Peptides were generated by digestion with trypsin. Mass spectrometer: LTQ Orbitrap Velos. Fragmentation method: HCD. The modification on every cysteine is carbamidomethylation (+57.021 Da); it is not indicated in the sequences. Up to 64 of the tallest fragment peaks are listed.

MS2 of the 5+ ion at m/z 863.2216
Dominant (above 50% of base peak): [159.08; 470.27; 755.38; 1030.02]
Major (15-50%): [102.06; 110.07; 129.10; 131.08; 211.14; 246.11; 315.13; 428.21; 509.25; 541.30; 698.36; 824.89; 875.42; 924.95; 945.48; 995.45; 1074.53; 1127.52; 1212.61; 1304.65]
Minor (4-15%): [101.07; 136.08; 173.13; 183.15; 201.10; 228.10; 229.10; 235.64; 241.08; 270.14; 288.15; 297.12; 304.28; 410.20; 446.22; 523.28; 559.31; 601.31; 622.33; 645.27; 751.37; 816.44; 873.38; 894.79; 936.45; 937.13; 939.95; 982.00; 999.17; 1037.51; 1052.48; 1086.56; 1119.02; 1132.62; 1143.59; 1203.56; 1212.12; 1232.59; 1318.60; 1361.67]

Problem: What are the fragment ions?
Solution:
- 470.27: y4
- 235.64: y4 2+
- 601.31: y5
- 698.36: y6
- 755.38: y7
- 824.89: y14 2+
- 875.42: y15 2+
- 924.95: y16 2+
- 1030.02: y18 2+
- 1086.56: y19 2+
- 1143.59: y20 2+
- 1212.12: y21 2+
- 937.13: y25 3+
- 159.08: b2
- 246.11: b3
- 446.22: b5
- 559.31: b6
- 816.44: b8
- 945.48: b9
- 1074.53: b10
- 1203.56: b11
- 1318.60: b12
- 1127.52: b21 2+
- 1232.59: b23 2+
- 228.10: b3-H2O
- 315.13: b4-H2O
- 428.21: b5-H2O
- 541.30: b6-H2O
- 1119.02: b21-NH3 2+
- 131.08: a2
- 183.15: int LP-CO
- 201.10: int PM-CO
- 211.14: int LP
- 229.10: int PM
- 270.14: int SSL-H2O
- 288.15: int SSL
- 101.07: imm Q
- 102.06: imm E
- 110.07: imm H
- 136.08: imm Y
- 1212.61: y21 2+ 13C

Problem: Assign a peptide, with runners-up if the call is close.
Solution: TGSSLLKEEEEDGQEGSIHNLPLVTSQRPFYDGPMPTPR (99%)

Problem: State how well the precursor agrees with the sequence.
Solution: Theoretical m/z 863.2224; mass error -0.9 ppm.

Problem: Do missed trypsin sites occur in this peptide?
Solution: Total missed: 1 (after K7).